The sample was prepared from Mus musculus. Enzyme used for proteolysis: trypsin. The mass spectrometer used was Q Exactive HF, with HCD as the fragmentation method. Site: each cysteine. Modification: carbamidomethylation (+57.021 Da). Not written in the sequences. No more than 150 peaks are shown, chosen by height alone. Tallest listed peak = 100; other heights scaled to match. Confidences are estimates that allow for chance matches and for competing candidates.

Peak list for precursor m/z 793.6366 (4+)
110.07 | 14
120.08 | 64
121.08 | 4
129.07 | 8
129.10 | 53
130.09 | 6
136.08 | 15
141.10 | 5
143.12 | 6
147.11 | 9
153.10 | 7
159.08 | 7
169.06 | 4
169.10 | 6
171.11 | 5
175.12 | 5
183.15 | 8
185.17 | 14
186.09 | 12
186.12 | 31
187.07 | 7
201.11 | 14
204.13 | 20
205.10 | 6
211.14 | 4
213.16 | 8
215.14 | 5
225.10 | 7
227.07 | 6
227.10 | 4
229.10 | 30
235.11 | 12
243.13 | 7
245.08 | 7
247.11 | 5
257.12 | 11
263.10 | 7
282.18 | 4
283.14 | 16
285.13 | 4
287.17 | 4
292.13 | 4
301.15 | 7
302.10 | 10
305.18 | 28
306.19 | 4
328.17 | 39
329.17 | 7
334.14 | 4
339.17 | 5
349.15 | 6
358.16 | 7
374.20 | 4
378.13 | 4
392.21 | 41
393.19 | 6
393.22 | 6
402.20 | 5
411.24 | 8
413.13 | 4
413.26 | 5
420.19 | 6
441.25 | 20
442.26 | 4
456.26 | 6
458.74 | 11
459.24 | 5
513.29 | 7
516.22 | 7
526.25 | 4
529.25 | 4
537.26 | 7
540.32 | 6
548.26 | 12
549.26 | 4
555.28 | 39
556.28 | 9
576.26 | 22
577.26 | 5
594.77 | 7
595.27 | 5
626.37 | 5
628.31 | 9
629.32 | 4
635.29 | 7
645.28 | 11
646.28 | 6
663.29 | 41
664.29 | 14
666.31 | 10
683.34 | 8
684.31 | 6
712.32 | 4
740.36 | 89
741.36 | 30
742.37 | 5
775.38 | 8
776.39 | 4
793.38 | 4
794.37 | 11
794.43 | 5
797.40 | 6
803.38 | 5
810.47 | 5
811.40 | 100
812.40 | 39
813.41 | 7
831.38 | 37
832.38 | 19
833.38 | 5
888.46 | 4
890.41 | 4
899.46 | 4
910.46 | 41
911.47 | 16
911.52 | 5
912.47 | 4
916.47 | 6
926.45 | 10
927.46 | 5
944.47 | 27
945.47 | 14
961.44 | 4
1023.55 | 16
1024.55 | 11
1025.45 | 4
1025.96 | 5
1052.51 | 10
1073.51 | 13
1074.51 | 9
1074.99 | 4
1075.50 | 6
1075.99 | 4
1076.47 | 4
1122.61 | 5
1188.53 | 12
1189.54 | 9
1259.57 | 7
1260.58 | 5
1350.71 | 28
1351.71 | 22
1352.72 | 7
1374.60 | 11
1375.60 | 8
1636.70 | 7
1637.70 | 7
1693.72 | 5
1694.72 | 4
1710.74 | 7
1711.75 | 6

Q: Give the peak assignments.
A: 147.11 -> y1 | 204.13 -> y2 | 305.18 -> y3 | 392.21 -> y4 | 555.28 -> y5 | 683.34 -> y6 | 740.36 -> y7 | 811.40 -> y8 | 910.46 -> y9 | 1023.55 -> y10 | 1122.61 -> y11 | 1350.71 -> y13 | 899.46 -> y17²⁺ | 205.10 -> b2 | 292.13 -> b3 | 576.26 -> b5 | 663.29 -> b6 | 831.38 -> b8 | 944.47 -> b9 | 1073.51 -> b10 | 537.26 -> b10²⁺ | 1188.53 -> b11 | 594.77 -> b11²⁺ | 1259.57 -> b12 | 1374.60 -> b13 | 1636.70 -> b15 | 1693.72 -> b16 | 1025.45 -> b19²⁺ | 1074.99 -> b20²⁺ | 129.10 -> y1-H2O | 130.09 -> y1-NH3 | 186.12 -> y2-H2O | 287.17 -> y3-H2O | 374.20 -> y4-H2O | 666.31 -> y6-NH3 | 645.28 -> b6-H2O | 926.45 -> b9-H2O | 548.26 -> a5 | 635.29 -> a6 | 803.38 -> a8 | 916.47 -> a9 | 129.07 -> int(AG) | 141.10 -> int(PA-CO) | 143.12 -> int(VA-CO) | 159.08 -> int(TG) | 169.10 -> int(PA) | 171.11 -> int(VA) | 185.17 -> int(VL-CO) | 186.09 -> int(GQ) | 187.07 -> int(DA) | 201.11 -> int(PM-CO) | 213.16 -> int(VL) | 215.14 -> int(LE-CO) | 225.10 -> int(HS) | 227.07 -> int(ED-H2O) | 229.10 -> int(PM) | 235.11 -> int(SF) | 243.13 -> int(LE) | 245.08 -> int(ED) | 257.12 -> int(AGQ) | 263.10 -> int(DF) | 282.18 -> int(PAL) | 285.13 -> int(FH) | 301.15 -> int(DGK) | 302.10 -> int(DAD) | 328.17 -> int(PMV) | 334.14 -> int(ADF) | 349.15 -> int(GQY) | 358.16 -> int(LED) | 378.13 -> int(DFD) | 393.19 -> int(HSPA) | 420.19 -> int(AGQY) | 441.25 -> int(PMVL) | 456.26 -> int(KPMV) | 526.25 -> int(PALED) | 540.32 -> int(PMVLV) | 110.07 -> imm(H) | 120.08 -> imm(F) | 136.08 -> imm(Y) | 121.08 -> imm(F) iso1 | 306.19 -> y3 iso1 | 329.17 -> int(PMV) iso1 | 393.22 -> y4 iso1 | 442.26 -> int(PMVL) iso1 | 549.26 -> a5 iso1 | 556.28 -> y5 iso1 | 577.26 -> b5 iso1 | 595.27 -> b11²⁺ iso1 | 646.28 -> b6-H2O iso1 | 664.29 -> b6 iso1 | 741.36 -> y7 iso1 | 742.37 -> y7 iso2 | 812.40 -> y8 iso1 | 832.38 -> b8 iso1 | 833.38 -> b8 iso2 | 911.47 -> y9 iso1 | 912.47 -> y9 iso2 | 927.46 -> b9-H2O iso1 | 945.47 -> b9 iso1 | 1024.55 -> y10 iso1 | 1025.96 -> b19²⁺ iso1 | 1074.51 -> b10 iso1 | 1075.50 -> b10 iso2 | 1189.54 -> b11 iso1 | 1260.58 -> b12 iso1 | 1351.71 -> y13 iso1 | 1352.72 -> y13 iso2 | 1375.60 -> b13 iso1 | 1637.70 -> b15 iso1 | 1694.72 -> b16 iso1

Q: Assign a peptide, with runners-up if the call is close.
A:
- FGSFHSPALEDADFDGKPMVLVAGQYSTGK (prob. 0.99)